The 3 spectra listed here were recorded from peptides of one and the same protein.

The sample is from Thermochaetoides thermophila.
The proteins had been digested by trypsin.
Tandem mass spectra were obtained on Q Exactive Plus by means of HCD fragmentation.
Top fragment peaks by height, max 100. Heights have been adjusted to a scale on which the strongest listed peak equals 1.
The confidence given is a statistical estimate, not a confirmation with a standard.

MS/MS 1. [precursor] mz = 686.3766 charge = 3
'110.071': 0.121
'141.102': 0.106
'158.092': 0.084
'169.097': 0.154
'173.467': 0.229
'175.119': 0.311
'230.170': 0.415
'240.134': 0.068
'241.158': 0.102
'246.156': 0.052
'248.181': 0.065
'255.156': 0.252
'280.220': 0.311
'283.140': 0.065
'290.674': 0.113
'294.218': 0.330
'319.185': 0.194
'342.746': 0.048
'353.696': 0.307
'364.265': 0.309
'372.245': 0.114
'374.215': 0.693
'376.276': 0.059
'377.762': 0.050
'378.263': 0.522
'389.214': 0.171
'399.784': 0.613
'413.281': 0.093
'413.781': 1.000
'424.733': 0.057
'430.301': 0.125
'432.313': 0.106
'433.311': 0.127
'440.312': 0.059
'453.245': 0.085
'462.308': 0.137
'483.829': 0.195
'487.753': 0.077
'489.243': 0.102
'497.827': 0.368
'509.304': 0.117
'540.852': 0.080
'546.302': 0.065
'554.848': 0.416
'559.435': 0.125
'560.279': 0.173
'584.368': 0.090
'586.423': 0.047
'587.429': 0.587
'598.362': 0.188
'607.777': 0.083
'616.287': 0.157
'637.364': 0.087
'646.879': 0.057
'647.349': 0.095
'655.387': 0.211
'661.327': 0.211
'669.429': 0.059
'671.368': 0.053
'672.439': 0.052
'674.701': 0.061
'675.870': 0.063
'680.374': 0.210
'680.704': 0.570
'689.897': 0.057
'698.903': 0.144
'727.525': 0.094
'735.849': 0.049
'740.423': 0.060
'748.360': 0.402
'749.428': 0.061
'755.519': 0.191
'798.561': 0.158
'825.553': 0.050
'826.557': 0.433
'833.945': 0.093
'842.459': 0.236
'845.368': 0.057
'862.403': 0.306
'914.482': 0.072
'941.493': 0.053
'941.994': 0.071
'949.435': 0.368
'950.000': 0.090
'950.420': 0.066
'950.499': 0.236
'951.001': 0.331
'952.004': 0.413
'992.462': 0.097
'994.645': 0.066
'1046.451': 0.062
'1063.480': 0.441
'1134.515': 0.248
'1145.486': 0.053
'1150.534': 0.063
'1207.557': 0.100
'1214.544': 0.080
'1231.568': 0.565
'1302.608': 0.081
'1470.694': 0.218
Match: [TMT6plex]-K[TMT6plex]PAAPANSNSTADQAR
Match confidence: firm
Peak identities: 413.78 b4++, 374.22 y3, 587.43 b1, 680.70 parent-NH3+++, 1231.57 y12, 378.26 b3++, 1063.48 y10, 826.56 b4, 554.85 b7++, 230.17 tag ion, 748.36 y7, 497.83 b6++, 949.44 y9, 294.22 b1++, 175.12 y1, 862.40 y8, 1134.52 y11, 842.46 b13++, 1470.69 y15, 655.39 b9++, 661.33 y6, 680.37 parent-H2O+++, 755.52 b3, 598.36 b8++, 560.28 y5, 798.56 a4, 616.29 y12++, 169.10 int. PA, 698.90 b10++, 462.31 b5++, 559.44 a1, 141.10 int. PA-CO, 489.24 y4, 727.53 a3, 833.95 b13-NH3++, 158.09 y1-NH3, 607.78 y12-NH3++, 1302.61 y13, 1214.54 y12-NH3, 240.13 int. PAA, 994.65 b6, 283.14 int. PAN, 1046.45 y10-NH3, 749.43 b11++, 740.42 b11-H2O++, 689.90 b10-H2O++, 845.37 y8-NH3, 246.16 y2, 735.85 y15++, 342.75 b2++

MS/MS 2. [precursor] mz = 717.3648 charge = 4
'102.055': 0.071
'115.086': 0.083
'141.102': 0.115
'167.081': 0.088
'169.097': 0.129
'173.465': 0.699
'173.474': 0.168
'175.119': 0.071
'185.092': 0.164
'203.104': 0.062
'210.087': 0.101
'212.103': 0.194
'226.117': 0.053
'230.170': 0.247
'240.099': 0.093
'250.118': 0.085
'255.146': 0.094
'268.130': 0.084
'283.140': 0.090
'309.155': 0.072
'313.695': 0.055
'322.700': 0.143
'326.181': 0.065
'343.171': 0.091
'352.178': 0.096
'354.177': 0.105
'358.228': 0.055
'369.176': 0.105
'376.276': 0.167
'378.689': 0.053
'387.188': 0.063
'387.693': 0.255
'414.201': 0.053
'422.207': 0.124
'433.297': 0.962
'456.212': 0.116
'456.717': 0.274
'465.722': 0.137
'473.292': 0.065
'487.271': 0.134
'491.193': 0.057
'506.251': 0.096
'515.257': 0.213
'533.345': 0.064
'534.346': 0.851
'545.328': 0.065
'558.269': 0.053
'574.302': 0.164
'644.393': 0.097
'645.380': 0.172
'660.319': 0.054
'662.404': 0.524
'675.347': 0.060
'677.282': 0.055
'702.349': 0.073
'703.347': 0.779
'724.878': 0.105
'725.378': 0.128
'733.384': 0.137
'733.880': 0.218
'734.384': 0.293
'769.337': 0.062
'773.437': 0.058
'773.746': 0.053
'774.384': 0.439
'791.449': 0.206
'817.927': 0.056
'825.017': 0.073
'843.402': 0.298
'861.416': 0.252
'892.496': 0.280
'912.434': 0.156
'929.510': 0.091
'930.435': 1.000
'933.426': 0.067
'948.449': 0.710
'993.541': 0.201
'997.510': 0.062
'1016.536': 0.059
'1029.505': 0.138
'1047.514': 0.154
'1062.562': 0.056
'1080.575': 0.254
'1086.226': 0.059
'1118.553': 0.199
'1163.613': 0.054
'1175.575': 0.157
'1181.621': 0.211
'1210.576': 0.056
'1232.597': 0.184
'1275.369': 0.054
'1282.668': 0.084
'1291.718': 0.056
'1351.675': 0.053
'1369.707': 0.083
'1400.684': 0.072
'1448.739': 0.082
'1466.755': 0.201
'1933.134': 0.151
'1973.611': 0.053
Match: [TMT6plex]-QESEASSVAGGPAPSTTSTTEQTGK[TMT6plex]
Match confidence: firm
Peak identities: 930.44 b7-H2O, 433.30 y2, 534.35 y3, 703.35 b4, 948.45 b7, 662.40 y4, 774.38 b5, 843.40 b6-H2O, 734.38 y12++ isotope, 892.50 y6, 1080.58 y8, 861.42 b6, 230.17 tag ion, 733.88 y12++, 1181.62 y9, 791.45 y5, 993.54 y7, 1466.76 y12, 1118.55 b9, 212.10 int. GGP, 1232.60 b11, 645.38 y4-NH3, 376.28 y1, 574.30 b3, 185.09 int. PS, 1175.58 b10, 1047.51 b8, 322.70 y4-H2O++, 1029.51 b8-H2O, 487.27 b2, 169.10 int. PA, 725.38 y12-H2O++ isotope, 141.10 int. PA-CO, 724.88 y12-H2O++, 644.39 y4-H2O, 283.14 int. AGGP, 167.08 int. PS-H2O, 1282.67 y10, 1369.71 y11, 1448.74 y12-H2O, 1400.68 b13, 102.06 imm. E, 387.19 int. PSTT, 203.10 int. TT, 675.35 a4, 773.44 y5-H2O, 817.93 y14++, 1062.56 y8-H2O, 358.23 b1, 1163.61 y9-H2O, 226.12 int. GPA

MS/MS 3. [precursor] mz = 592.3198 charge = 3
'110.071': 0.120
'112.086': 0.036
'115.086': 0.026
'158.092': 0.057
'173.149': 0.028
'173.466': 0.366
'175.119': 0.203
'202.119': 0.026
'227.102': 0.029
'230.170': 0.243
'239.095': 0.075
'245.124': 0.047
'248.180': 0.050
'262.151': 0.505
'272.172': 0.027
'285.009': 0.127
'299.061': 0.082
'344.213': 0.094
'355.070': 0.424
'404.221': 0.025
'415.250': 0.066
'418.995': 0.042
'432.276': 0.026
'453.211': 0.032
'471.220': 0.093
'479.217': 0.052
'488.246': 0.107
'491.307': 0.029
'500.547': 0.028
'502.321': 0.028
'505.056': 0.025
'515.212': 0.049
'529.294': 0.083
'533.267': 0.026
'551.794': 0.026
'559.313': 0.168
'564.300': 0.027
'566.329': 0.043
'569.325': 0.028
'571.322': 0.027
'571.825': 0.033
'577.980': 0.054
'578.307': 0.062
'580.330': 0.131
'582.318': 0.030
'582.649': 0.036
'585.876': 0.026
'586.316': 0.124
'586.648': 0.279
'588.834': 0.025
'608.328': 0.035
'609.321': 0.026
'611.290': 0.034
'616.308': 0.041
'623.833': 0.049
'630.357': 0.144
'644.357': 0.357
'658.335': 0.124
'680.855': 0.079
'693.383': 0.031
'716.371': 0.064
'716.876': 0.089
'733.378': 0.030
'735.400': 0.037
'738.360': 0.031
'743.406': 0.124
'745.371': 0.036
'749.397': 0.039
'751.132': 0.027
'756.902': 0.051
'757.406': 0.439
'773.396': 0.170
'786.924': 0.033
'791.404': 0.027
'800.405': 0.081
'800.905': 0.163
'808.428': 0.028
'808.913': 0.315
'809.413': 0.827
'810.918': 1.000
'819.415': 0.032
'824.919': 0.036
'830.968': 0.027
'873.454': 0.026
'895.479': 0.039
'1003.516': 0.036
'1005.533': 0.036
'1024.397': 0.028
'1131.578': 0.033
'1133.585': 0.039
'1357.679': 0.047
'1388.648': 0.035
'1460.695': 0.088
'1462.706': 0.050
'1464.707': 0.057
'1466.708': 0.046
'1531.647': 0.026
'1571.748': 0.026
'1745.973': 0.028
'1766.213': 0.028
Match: [TMT6plex]-NANESGK[TMT6plex]QPESR
Match confidence: firm
Peak identities: 262.15 y2, 757.41 b10++, 644.36 b8++, 586.65 parent-NH3+++, 230.17 tag ion, 175.12 y1, 559.31 y8++, 580.33 b7++, 658.34 b4, 586.32 parent-H2O+++, 488.25 y4, 344.21 b1, 471.22 y4-NH3, 716.88 y11++ isotope, 529.29 b3, 680.86 y10++, 415.25 b2, 716.37 y11++, 158.09 y1-NH3, 623.83 y9++, 245.12 y2-NH3, 616.31 y5, 745.37 b5, 112.09 imm. R-NH3, 571.83 b7-H2O++ isotope, 502.32 int. SGK[TMT6plex], 571.32 b7-H2O++

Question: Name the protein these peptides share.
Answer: HTH La-type RNA-binding domain-containing protein (CTHT_0009940, G0S0G5, Chaetomium thermophilum).

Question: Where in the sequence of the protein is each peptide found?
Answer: QESEASSVAGGPAPSTTSTTEQTGK (78-102), NANESGKQPESR (103-114), KPAAPANSNSTADQAR (422-437).

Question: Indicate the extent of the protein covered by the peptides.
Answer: 53 of the 1051 residues, or 5%.